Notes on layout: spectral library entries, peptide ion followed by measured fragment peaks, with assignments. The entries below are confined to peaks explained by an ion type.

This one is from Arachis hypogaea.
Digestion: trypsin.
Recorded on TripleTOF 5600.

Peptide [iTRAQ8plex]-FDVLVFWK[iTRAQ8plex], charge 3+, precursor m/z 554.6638
mz: 159.091, int: 26 = imm(W);
mz: 305.209, int: 6 = tag ion;
mz: 306.160, int: 4 = internal FW-CO;
mz: 334.155, int: 2 = internal FW;
mz: 424.282, int: 4 = a1;
mz: 451.313, int: 33 = y1;
mz: 452.278, int: 16 = b1;
mz: 567.304, int: 100 = b2;
mz: 620.364, int: 3 = y2-NH3;
mz: 637.395, int: 30 = y2;
mz: 638.386, int: 8 = a3;
mz: 666.374, int: 62 = b3;
mz: 751.467, int: 5 = a4;
mz: 779.456, int: 60 = b4;
mz: 784.466, int: 12 = y3;
mz: 878.525, int: 9 = b5;
mz: 883.533, int: 1 = y4;
mz: 1025.594, int: 1 = b6
How sure: 99%

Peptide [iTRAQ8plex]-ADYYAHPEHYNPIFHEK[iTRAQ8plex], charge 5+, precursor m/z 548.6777
mz: 110.071, int: 99 = imm(H);
mz: 136.075, int: 100 = imm(Y);
mz: 209.101, int: 6 = internal AH;
mz: 235.119, int: 8 = internal HP;
mz: 267.111, int: 8 = internal EH;
mz: 285.133, int: 7 = internal FH;
mz: 305.213, int: 13 = tag ion;
mz: 376.243, int: 21 = b1;
mz: 451.317, int: 33 = y1;
mz: 491.273, int: 54 = b2;
mz: 529.302, int: 7 = y6-NH3++;
mz: 562.346, int: 5 = y2-H2O;
mz: 580.352, int: 17 = y2;
mz: 641.266, int: 7 = internal PEHYN;
mz: 654.331, int: 16 = b3;
mz: 717.419, int: 9 = y3;
mz: 817.406, int: 10 = b4;
mz: 864.487, int: 6 = y4;
mz: 888.450, int: 10 = b5;
mz: 1025.508, int: 5 = b6
How sure: 99%

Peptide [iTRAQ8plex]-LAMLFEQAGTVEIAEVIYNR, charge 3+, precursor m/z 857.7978
mz: 136.074, int: 67 = imm(Y);
mz: 272.131, int: 10 = y2-NH3;
mz: 289.166, int: 10 = y2;
mz: 300.158, int: 17 = internal AEV;
mz: 418.292, int: 60 = b1;
mz: 435.203, int: 10 = y3-NH3;
mz: 452.229, int: 23 = y3;
mz: 489.331, int: 76 = b2;
mz: 565.312, int: 37 = y4;
mz: 592.382, int: 17 = a3;
mz: 620.365, int: 96 = b3;
mz: 664.384, int: 29 = y5;
mz: 733.455, int: 100 = b4;
mz: 793.432, int: 16 = y6;
mz: 864.454, int: 47 = y7;
mz: 880.529, int: 44 = b5;
mz: 977.539, int: 35 = y8;
mz: 1009.566, int: 50 = b6;
mz: 1106.591, int: 65 = y9;
mz: 1137.631, int: 11 = b7;
mz: 1205.634, int: 13 = y10;
mz: 1208.676, int: 9 = b8
How sure: 99%